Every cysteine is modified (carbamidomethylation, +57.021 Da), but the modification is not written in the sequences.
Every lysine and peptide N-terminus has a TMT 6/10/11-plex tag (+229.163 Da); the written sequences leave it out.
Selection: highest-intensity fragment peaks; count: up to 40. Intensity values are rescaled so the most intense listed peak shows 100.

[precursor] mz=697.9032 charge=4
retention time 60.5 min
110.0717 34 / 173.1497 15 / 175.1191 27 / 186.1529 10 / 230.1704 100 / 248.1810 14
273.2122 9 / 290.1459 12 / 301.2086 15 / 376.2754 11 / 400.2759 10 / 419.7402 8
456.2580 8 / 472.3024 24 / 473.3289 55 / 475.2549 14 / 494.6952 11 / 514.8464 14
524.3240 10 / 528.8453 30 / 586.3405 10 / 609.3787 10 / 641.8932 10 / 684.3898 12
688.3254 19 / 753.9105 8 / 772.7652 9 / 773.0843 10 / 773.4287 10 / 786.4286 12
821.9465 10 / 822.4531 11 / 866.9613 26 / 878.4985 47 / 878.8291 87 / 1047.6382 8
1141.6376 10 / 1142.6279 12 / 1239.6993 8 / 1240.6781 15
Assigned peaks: 376.2754 [y1 +K], 473.3289 [y2 +P], 1047.6382 [y5 +CGK], 524.3240 [y5(2+)], 609.3787 [y7(2+) +AV], 753.9105 [y9(2+) +CE], 866.9613 [y11(2+) +PE], 301.2086 [b1 +A], 400.2759 [b2 +V], 586.3405 [b4 +GE], 472.3024 [b5(2+) +K], 528.8453 [b6(2+) +L], 641.8932 [b8(2+) +PE], 786.4286 [b10(2+) +CE], 821.9465 [b11(2+) +A], 772.7652 [b15(3+)], 273.2122 [a1], 230.1704 [tag ion], 822.4531 [b11(2+)+i]
Candidates, best first:
1. AVGEKLPECEAVCGKPK, secure
Mass error: +1.4 ppm | Intensity explained: 49% | Cleavages seen: 11 of 16 | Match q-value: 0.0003 | Order not shown by the fragments: G3-E4, P7-E8, C9-E10, C13-K15

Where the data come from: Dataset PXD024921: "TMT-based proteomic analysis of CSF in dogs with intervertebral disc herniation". Species of origin: Canis lupus familiaris. Conditions of this sample: material: cerebrospinal fluid; multiplexed groups: intervertebral disc herniation and healthy control, with pooled internal standard. Proteins were subjected to digestion with trypsin. Analysis was carried out on Q Exactive Plus.